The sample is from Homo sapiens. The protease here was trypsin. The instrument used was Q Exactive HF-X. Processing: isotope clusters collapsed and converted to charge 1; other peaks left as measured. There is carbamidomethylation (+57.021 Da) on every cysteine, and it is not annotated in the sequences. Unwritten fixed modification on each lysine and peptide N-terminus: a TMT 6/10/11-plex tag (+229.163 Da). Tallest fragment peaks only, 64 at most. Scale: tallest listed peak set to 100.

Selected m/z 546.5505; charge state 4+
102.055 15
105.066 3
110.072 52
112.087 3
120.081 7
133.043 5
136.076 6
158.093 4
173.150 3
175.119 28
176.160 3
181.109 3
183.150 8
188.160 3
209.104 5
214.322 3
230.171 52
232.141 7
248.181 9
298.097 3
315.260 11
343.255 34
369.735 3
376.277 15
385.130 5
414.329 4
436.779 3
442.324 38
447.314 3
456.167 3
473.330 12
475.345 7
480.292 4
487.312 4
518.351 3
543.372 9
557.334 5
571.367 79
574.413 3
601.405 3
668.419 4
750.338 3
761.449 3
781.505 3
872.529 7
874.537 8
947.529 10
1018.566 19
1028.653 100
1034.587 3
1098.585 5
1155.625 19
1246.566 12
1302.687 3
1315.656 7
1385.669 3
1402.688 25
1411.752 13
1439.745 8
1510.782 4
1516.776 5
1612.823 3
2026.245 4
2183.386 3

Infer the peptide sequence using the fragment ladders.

The precursor m/z of 546.5505 at charge 4+ translates to a neutral mass of 2182.173 Da.

y ions read from the C-terminal end; the starting point is water plus a proton (19.018):
y1 175.119: +156.101 = R
y 761.449: +586.330 = a gap of unknown composition
y 947.529: +186.080 = W
y 1018.566: +71.037 = A
y 1155.625: +137.059 = H
y 1315.656: +160.031 = C(+57.02)
y 1402.688: +87.032 = S
y 1612.823: +210.135 = possibly L/I + P (order not shown)
Last y ion to MH+: 570.36 = a gap of unknown composition

From the N-terminus, the b series, with one proton (1.007) as its origin:
b1 343.255: +342.248 = L/I with the terminal +229.16
b2 442.324: +99.069 = V
b3 571.367: +129.043 = E
b4 668.419: +97.052 = P
b5 781.505: +113.086 = L/I

Together the steps give LVEPLSCHAW<586.330>R, with each open stretch written as its mass. Any L could be I.

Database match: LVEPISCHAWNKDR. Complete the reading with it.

586.330: NK[+229.1629]D, 586.328 by calculation
Total: 2182.172 Da calculated, 2182.173 Da from the precursor.

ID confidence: 99%
Peaks accounted for:
mz,ion
175.12,y1
761.45,y4
947.53,y5
1018.57,y6
1155.63,y7
1315.66,y8
1402.69,y9
1612.82,y11
343.26,b1
442.32,b2
571.37,b3
668.42,b4
781.51,b5
158.09,y1-NH3
1385.67,y9-NH3
315.26,a1
414.33,a2
543.37,a3
181.11,internal HA-CO
209.10,internal HA
298.10,internal CH
385.13,internal SCH
456.17,internal SCHA
102.06,immonium E
110.07,immonium H
112.09,immonium R-NH3
133.04,immonium C(cam)
230.17,tag ion